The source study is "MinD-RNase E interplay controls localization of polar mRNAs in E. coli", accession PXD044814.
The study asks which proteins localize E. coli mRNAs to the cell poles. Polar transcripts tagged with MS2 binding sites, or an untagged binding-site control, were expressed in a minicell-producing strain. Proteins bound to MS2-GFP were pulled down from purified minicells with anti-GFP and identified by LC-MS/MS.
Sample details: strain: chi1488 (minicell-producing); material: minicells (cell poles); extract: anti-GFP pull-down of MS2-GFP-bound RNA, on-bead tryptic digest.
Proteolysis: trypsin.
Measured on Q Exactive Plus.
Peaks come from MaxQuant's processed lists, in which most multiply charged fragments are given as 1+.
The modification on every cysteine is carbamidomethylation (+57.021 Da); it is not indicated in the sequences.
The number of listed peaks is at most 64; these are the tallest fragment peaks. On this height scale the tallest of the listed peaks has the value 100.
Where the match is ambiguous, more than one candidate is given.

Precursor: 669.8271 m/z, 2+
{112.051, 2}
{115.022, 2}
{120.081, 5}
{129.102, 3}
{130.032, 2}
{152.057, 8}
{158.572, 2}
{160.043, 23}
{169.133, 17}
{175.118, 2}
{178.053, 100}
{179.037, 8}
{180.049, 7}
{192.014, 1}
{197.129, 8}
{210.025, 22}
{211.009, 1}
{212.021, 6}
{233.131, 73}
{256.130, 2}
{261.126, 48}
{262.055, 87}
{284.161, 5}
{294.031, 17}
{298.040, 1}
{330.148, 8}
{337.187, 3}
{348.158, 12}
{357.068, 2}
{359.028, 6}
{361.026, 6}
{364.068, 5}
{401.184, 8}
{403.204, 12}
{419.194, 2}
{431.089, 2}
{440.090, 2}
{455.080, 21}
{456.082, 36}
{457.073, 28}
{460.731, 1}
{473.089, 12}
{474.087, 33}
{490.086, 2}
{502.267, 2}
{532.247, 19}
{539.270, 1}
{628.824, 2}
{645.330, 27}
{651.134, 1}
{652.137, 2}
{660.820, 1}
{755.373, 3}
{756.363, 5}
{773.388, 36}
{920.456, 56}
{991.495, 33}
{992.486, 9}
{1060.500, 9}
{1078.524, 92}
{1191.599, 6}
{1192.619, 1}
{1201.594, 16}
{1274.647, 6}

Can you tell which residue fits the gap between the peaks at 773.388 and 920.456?
The gap is 147.068, which matches phenylalanine (F), residue mass 147.068.

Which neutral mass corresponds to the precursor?
1337.640 Da, found by subtracting 1.00728 from the m/z and multiplying the difference by 2.

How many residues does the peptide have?
11 amino acid residues.

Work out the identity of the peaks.
* 175.118 = y1 +R
* 403.204 = y3 +NN
* 532.247 = y4 +E
* 645.330 = y5 +L
* 773.388 = y6 +Q
* 920.456 = y7 +F
* 460.731 = y7^2
* 991.495 = y8 +A
* 1078.524 = y9 +S
* 1191.599 = y10 +L
* 261.126 = b2 +M[Oxidation]L
* 348.158 = b3 +S
* 419.194 = b4 +A
* 755.373 = y6-18
* 756.363 = y6-17
* 197.129 = b2-64
* 284.161 = b3-64
* 330.148 = b3-18
* 401.184 = b4-18
* 502.267 = b5-64
* 233.131 = a2
* 660.820 = p-18^2
* 120.081 = immonium F

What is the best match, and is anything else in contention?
{"M[Oxidation]LSAFQLENNR": "99%"}

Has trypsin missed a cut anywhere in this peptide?
There are none.